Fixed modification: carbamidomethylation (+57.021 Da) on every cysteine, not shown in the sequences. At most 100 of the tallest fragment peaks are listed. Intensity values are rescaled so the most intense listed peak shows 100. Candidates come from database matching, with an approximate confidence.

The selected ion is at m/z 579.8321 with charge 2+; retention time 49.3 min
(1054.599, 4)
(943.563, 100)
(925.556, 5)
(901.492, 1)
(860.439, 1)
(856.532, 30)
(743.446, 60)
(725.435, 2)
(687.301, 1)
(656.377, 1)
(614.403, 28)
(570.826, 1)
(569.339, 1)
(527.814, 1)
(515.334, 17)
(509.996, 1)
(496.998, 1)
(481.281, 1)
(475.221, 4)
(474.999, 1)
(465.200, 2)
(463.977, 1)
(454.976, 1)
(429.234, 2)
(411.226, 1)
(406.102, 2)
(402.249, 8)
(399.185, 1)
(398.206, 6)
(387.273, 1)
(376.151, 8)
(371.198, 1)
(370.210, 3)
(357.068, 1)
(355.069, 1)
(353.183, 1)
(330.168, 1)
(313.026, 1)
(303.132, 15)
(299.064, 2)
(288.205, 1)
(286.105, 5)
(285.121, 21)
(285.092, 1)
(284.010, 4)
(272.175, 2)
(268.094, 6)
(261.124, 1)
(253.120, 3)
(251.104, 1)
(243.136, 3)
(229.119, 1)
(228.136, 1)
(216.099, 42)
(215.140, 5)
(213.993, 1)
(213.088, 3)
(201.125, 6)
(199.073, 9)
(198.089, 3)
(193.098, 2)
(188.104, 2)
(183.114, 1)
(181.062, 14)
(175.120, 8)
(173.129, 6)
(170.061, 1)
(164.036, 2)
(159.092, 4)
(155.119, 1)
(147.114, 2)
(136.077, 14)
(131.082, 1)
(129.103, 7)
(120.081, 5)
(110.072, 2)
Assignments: 943.563 = y8, 743.446 = y6, 216.099 = b2, 856.532 = y7, 614.403 = y5, 285.121 = b3-H2O, 515.334 = y4, 303.132 = b3, 199.073 = b2-NH3, 402.249 = y3, 175.120 = y1, 173.129 = internal SI-CO, 398.206 = b4-H2O, 201.125 = internal SI, 925.556 = y8-H2O, 286.105 = b3-NH3, 215.140 = internal IE-CO, 1054.599 = y9-NH3, 243.136 = internal IE, 198.089 = b2-H2O, 188.104 = a2, 725.435 = y6-H2O, 330.168 = internal SIE, 288.205 = y2, 183.114 = internal SI-H2O, 228.136 = internal LN, 570.826 = precursor-H2O^2, 229.119 = internal EV
Call: SQSIEVLNLR - 99%
Monoisotopic mass: 1157.6404 Da; Mass error: +7.9 ppm; Protein's organism: Homo sapiens; Measured neutral mass: 1157.650 Da; Residues whose order the peaks leave open: S1-Q2

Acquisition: Species: Homo sapiens. Peptide fragmentation: HCD.